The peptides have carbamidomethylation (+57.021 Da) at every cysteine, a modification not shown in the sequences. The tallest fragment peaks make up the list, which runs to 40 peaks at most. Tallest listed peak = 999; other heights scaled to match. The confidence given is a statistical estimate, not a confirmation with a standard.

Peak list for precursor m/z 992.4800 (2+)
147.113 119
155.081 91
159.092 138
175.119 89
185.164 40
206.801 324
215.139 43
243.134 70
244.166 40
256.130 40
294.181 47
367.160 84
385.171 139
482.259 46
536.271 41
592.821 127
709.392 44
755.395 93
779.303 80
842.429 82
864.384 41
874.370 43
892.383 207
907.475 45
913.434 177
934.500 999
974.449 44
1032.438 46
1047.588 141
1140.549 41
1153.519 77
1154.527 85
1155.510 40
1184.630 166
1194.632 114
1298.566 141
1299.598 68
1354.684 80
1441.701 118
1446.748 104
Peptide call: GTPGTESCFIPQNLTSFK
ID confidence: 99%
PTMs: only the fixed ones | Formula: C87H134N22O29S | Theoretical neutral mass: 1982.9408 Da | Mass error: +2.4 ppm | Matched intensity: 49% | Precursor neutral mass: 1982.945 Da
Peak assignments: 147.113: y1 | 294.181: y2 | 482.259: y4 | 709.392: y6 | 934.500: y8 | 1047.588: y9 | 1194.632: y10 | 1354.684: y11 | 1441.701: y12 | 913.434: y16(2+) | 256.130: b3 | 1032.438: b10-H2O | 155.081: internal-PG | 215.139: internal-LT | 385.171: internal-PGTE

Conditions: The analysed material came from Homo sapiens. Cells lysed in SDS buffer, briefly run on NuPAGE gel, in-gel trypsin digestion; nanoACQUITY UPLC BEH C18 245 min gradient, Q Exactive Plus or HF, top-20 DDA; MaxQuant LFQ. Sample conditions: strain: OVISE; material: cultured cells; genotype: ARID1A mutant with tet-inducible wild-type ARID1A; treatment: doxycycline (ARID1A induction); dose: 1 µg/ml; time: 96 h; medium: RPMI 1640 with 10% fetal calf serum. Fragment ions were generated by HCD.